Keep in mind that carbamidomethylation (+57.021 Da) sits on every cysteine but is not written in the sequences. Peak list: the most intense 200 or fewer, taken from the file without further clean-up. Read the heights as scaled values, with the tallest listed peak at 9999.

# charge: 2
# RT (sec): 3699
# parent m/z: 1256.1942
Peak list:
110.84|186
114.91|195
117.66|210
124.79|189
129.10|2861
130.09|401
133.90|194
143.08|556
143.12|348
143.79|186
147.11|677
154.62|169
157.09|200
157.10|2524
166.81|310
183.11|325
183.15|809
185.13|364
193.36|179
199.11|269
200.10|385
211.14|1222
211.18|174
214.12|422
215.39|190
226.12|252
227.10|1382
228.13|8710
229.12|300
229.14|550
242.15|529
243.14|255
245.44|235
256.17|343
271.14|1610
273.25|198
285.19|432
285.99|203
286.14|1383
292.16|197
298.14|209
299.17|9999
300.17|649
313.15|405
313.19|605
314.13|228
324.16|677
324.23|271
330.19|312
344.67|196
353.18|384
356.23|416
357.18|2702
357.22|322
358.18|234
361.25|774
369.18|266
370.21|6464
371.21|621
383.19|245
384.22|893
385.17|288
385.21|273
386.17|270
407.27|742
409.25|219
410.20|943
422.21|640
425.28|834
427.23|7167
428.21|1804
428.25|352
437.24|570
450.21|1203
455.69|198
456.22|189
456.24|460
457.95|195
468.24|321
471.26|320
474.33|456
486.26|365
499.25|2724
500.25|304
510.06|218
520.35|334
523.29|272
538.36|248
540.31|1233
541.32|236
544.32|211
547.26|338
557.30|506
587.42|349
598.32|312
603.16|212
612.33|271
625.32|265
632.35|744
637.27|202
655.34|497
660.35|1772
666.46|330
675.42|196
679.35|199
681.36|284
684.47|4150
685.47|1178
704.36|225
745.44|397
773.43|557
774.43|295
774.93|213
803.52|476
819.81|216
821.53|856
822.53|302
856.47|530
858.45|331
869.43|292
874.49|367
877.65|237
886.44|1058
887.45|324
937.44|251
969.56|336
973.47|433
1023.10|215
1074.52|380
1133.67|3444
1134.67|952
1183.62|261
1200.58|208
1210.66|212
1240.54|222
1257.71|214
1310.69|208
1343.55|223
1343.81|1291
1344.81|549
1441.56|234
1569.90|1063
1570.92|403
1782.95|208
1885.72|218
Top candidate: [+43.0058]-IAAAGLDVTSPEPLPTNHPLLTLK, secure
Modifications: carbamylation on the N-terminus | Elemental formula: C113H187N29O35 | Calculated monoisotopic mass: 2510.3744 Da | Backbone bonds with an ion: 16 of 23 | Source protein: Glyoxylate reductase/hydroxypyruvate reductase (GRHPR, Q9UBQ7) | Residues: 263-286 | Organism: Homo sapiens | Precursor neutral mass: 2510.374 Da
Peak annotations: 129.10: a1, 130.09: y1-NH3, 143.08: AA internal, 147.11: y1, 157.10: b1, 183.15: PL-CO internal, 199.11: PT internal, 200.10: AAG internal, 211.14: PL internal, 214.12: AAA internal, 227.10: PE internal, 228.13: b2, 229.12: LD internal, 229.14: b2 iso1, 242.15: AGL internal, 271.14: AAAG internal, 286.14: GLD internal, 299.17: b3, 300.17: b3 iso1, 313.15: PTN internal, 313.19: AAGL internal, 314.13: SPE internal, 324.16: PEP internal, 324.23: PLL internal, 357.18: AGLD internal, 358.18: AGLD internal iso1, 361.25: y3, 370.21: b4, 371.21: b4 iso1, 385.21: GLDV internal, 409.25: PLPT internal, 425.28: PLLT internal, 427.23: b5, 437.24: PEPL internal, 450.21: PTNH internal, 474.33: y4, 523.29: PLPTN internal, 538.36: PLLTL internal, 540.31: b6, 541.32: b6 iso1, 547.26: PTNHP internal, 587.42: y5, 655.34: b7, 660.35: PLPTNH internal, 666.46: y6-H2O, 684.47: y6, 685.47: y6 iso1, 803.52: y7-H2O, 821.53: y7, 822.53: y7 iso1, 1133.67: y10, 1134.67: y10 iso1, 1343.81: y12, 1344.81: y12 iso1, 1569.90: y14

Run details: The sample comes from Homo sapiens. The protease used was trypsin. Fragmentation was carried out by HCD.